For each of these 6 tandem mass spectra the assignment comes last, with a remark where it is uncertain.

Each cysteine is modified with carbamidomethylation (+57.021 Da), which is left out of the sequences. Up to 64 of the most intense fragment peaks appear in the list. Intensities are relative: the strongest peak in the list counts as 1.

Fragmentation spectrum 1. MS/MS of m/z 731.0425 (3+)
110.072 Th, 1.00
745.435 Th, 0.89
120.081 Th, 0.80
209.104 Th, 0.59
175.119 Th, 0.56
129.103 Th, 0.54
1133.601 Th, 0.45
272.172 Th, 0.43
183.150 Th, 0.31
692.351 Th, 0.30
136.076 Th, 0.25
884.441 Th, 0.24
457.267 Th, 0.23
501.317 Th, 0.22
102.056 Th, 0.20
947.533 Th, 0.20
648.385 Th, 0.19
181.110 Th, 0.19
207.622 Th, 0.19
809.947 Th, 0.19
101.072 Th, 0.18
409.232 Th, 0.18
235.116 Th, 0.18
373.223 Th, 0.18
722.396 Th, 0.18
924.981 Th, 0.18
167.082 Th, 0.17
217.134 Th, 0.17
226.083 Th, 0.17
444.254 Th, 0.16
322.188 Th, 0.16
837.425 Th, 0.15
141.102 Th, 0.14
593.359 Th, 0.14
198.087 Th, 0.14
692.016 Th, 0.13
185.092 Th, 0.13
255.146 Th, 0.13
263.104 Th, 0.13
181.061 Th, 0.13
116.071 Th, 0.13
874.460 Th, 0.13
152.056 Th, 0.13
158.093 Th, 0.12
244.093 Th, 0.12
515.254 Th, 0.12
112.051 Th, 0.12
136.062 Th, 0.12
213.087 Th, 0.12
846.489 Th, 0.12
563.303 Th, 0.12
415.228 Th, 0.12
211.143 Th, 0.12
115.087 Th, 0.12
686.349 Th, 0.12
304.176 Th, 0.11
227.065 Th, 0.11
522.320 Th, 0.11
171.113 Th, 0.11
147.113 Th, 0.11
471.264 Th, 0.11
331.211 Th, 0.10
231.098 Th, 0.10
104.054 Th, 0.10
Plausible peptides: {"HAIKETS[Phospho]PIGETTPFGIVGR with an M+1 precursor": 0.75, "HAIKET[Phospho]SPIGETTPFGIVGR with an M+1 precursor": 0.15}
Neutral mass: 2190.106 Da (M+1 peak)
Annotated peaks (best match): 102.056 E immonium; 110.072 H immonium; 120.081 F immonium; 158.093 y1-NH3; 171.113 internal-IG; 175.119 y1; 181.110 a2; 183.150 internal-PI-CO; 209.104 b2; 211.143 internal-PI; 213.087 internal-ET-H2O; 217.134 b4-NH3²⁺; 231.098 internal-ET; 304.176 b3-H2O; 322.188 b3; 331.211 y3; 373.223 y7²⁺; 415.228 y8-NH3²⁺; 501.317 y5; 648.385 y6; 745.435 y7; 846.489 y8; 947.533 y9; 1133.601 y11

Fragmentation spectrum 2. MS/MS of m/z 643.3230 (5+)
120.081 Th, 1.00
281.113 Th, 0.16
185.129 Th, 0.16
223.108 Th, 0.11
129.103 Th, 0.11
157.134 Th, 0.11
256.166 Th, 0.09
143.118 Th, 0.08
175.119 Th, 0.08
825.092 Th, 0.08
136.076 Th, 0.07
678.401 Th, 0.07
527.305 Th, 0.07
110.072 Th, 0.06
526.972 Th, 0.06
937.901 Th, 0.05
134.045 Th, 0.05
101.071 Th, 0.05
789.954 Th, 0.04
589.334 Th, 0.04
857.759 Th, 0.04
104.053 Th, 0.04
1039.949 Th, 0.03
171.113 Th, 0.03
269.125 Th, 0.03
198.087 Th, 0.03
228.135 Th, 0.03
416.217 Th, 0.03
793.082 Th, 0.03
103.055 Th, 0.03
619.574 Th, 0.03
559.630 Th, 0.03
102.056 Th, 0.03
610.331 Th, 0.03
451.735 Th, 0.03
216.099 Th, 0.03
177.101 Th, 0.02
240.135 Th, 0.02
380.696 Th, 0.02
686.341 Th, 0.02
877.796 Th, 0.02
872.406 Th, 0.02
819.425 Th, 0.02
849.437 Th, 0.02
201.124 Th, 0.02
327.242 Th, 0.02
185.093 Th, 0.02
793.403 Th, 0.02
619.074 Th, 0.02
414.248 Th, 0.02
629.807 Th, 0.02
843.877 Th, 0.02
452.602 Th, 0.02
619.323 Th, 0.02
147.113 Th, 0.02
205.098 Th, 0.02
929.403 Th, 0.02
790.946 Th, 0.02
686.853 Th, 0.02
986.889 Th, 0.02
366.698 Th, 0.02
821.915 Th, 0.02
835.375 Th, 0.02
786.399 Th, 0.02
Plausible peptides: {"LAAVQSAPGSGRPAHAAIAEERSS[Phospho]IDTLAER with an M+1 precursor": 0.35, "LAAVQSAPGSGRPAHAAIAEERS[Phospho]SIDTLAER with an M+1 precursor": 0.35, "LAAVQS[Phospho]APGSGRPAHAAIAEERSSIDTLAER with an M+1 precursor": 0.05, "LAAVQSAPGSGRPAHAAIAEERSSIDT[Phospho]LAER with an M+1 precursor": 0.05}
Neutral mass: 3211.579 Da (M+1 peak)
Annotated peaks (best match): 101.071 Q immonium; 102.056 E immonium; 110.072 H immonium; 157.134 a2; 175.119 y1; 185.129 b2; 256.166 b3; 589.334 y5; 619.323 b20³⁺; 686.341 y6-H2O; 786.399 y14-H3PO4²⁺; 821.915 y15-H3PO4²⁺; 857.759 y24³⁺

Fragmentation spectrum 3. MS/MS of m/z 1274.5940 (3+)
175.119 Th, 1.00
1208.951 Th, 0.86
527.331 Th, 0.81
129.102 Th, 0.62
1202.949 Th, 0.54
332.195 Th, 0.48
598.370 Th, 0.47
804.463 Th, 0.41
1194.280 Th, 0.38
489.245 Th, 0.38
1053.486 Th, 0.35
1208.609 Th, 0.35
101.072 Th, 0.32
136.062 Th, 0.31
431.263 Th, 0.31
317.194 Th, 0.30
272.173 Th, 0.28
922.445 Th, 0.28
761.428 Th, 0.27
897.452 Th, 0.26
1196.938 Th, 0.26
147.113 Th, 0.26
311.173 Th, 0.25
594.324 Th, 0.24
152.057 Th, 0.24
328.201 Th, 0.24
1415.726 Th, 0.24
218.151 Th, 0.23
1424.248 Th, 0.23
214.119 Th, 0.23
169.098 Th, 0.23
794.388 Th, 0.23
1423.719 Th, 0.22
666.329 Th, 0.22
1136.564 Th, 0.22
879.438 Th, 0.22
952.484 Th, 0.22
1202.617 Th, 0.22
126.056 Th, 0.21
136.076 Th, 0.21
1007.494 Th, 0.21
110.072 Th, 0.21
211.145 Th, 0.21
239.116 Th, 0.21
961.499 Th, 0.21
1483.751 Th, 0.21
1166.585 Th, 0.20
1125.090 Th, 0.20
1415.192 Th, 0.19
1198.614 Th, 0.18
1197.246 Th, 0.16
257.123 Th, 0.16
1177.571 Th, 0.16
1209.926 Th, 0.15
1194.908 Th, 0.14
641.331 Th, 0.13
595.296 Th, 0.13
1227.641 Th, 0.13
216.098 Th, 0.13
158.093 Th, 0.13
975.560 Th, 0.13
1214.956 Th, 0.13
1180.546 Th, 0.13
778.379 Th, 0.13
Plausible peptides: {"LS[Phospho]QQTTHTQQQIQAQGQSYSRPTS[Phospho]TLYAPIAAR with an M+2 precursor": 0.10, "LS[Phospho]QQTTHTQQQIQAQGQSYS[Phospho]RPTSTLYAPIAAR with an M+2 precursor": 0.05, "LS[Phospho]QQTTHTQQQIQAQGQS[Phospho]YSRPTSTLYAPIAAR with an M+2 precursor": 0.05, "LSQQTTHTQQQIQAQGQSYS[Phospho]RPTS[Phospho]TLYAPIAAR with an M+2 precursor": 0.05}
Neutral mass: 3820.760 Da (M+2 peak)
Annotated peaks (best match): 101.072 Q immonium; 110.072 H immonium; 136.076 Y immonium; 158.093 y1-NH3; 175.119 y1; 257.123 internal-AQG; 311.173 b3-H3PO4; 317.194 y3; 527.331 y5; 598.370 y6; 641.331 b6-H3PO4; 761.428 y7; 778.379 b7-H3PO4; 879.438 b8-H3PO4; 975.560 y9; 1007.494 b9-H3PO4; 1423.719 y26-H3PO4²⁺

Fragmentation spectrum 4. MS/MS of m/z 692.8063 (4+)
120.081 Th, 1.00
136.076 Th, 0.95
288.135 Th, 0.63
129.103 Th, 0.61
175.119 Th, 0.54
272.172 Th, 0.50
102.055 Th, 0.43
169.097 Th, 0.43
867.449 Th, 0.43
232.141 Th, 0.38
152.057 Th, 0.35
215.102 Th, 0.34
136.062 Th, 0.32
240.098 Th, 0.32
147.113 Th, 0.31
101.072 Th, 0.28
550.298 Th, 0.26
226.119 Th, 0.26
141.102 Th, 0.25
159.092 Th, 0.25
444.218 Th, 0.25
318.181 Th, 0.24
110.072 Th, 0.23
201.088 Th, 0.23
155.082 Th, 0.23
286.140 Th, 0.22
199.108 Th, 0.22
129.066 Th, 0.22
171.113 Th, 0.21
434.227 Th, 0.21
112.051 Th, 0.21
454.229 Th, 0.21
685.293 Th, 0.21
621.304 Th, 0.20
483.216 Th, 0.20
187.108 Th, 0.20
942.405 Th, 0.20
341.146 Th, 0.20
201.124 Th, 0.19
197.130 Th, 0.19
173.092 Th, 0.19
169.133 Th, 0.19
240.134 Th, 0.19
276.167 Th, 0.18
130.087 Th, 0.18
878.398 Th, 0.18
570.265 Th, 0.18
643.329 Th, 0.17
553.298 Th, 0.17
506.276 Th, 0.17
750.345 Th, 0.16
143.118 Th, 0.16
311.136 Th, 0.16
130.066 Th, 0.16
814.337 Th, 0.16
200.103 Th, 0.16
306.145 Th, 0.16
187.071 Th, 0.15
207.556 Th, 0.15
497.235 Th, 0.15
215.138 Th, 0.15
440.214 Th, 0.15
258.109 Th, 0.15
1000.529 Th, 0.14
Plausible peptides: {"VDAAT[Phospho]LPAYEAGSVAEAQQEDFM[Oxidation]TR with an M+2 precursor": 0.40, "VDAATLPAY[Phospho]EAGSVAEAQQEDFM[Oxidation]TR with an M+2 precursor": 0.35, "VDAATLPAYEAGS[Phospho]VAEAQQEDFM[Oxidation]TR with an M+2 precursor": 0.15}
Neutral mass: 2767.196 Da (M+2 peak)
Annotated peaks (best match): 101.072 Q immonium; 102.055 E immonium; 120.081 F immonium; 136.076 Y immonium; 175.119 y1; 187.108 a2; 215.102 b2; 258.109 internal-DAA; 276.167 y2; 286.140 b3; 440.214 b5-H3PO4; 553.298 b6-H3PO4; 570.265 y4; 685.293 y5; 750.345 y6-CH4SO; 814.337 y6; 878.398 y7-CH4SO; 942.405 y7

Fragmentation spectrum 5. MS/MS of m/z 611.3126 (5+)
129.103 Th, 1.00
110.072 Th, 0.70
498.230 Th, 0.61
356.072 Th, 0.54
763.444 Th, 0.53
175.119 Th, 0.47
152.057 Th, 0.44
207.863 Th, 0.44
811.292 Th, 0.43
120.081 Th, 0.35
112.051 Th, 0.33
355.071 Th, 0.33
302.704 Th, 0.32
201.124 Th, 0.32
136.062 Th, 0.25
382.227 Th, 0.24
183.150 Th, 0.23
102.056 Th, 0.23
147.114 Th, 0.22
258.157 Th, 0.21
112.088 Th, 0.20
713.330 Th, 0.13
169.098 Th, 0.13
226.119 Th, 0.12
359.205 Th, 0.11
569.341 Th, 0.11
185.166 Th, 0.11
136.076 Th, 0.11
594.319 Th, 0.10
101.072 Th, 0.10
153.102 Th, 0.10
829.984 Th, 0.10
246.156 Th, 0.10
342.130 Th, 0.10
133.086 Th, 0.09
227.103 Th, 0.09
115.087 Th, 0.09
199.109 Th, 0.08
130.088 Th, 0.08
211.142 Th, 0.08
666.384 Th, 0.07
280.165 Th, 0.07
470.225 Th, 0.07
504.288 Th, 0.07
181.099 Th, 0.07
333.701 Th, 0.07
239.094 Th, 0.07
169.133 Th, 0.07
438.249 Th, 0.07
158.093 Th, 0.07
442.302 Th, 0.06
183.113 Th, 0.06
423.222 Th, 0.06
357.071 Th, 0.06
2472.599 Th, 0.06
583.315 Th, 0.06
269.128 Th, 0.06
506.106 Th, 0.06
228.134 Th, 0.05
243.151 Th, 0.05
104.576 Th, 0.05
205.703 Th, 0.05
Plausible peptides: {"RTT[Phospho]EQDIPEDKPMPTVNKKPPPLPSR with an M+1 precursor": 0.85, "RT[Phospho]TEQDIPEDKPMPTVNKKPPPLPSR with an M+1 precursor": 0.05}
Neutral mass: 3051.527 Da (M+1 peak)
Annotated peaks (best match): 101.072 Q immonium; 102.056 E immonium; 112.088 R-NH3 immonium; 158.093 y1-NH3; 175.119 y1; 228.134 y4-NH3²⁺; 258.157 b2; 333.701 y6²⁺; 342.130 internal-PED; 359.205 y3; 382.227 y7²⁺; 470.225 internal-PEDK; 569.341 y5; 666.384 y6; 713.330 b6-H3PO4; 763.444 y7; 811.292 b6; 829.984 y15²⁺

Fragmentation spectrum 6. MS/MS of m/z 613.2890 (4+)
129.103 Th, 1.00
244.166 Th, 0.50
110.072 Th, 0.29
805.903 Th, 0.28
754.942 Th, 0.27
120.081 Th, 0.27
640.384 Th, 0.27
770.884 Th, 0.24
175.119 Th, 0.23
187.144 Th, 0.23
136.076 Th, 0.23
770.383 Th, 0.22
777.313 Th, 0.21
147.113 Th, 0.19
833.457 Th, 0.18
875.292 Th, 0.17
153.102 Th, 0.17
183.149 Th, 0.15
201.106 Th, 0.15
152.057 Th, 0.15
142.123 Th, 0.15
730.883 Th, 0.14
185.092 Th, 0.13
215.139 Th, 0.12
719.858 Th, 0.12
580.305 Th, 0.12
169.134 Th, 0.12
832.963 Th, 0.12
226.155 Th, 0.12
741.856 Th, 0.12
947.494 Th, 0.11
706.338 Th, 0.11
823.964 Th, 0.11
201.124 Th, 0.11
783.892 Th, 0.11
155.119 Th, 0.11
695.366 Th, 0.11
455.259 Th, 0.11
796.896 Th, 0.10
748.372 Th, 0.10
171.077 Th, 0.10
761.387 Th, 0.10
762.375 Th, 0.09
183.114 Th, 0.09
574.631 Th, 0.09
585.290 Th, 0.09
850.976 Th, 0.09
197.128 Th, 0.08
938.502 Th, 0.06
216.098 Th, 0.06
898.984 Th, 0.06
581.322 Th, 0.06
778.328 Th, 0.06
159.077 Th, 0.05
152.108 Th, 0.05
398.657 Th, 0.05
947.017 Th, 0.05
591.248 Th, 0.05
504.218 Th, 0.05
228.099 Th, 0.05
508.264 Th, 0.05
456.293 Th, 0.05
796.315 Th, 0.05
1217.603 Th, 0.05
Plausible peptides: {"RYS[Phospho]DSADIAIERPASTYPMPK with an M+2 precursor": 0.60, "RYSDS[Phospho]ADIAIERPASTYPMPK with an M+2 precursor": 0.30}
Neutral mass: 2449.127 Da (M+2 peak)
Annotated peaks (best match): 129.103 y1-H2O; 136.076 Y immonium; 147.113 y1; 226.155 y2-H2O; 244.166 y2; 504.218 b4-H3PO4; 591.248 b5-H3PO4; 695.366 y12²⁺; 730.883 y13²⁺; 777.313 b7-H3PO4; 875.292 b7

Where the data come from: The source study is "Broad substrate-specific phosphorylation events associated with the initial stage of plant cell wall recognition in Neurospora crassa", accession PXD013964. The sample was obtained from Neurospora crassa. Mycelia lysed, reduced, alkylated, trypsin digested, C18 desalted; 200 µg peptides enriched for phosphopeptides by Fe3+-NTA IMAC; label-free LC-MS/MS on Q Exactive (HF) for global and phospho-proteome. Proteolytic enzyme: trypsin.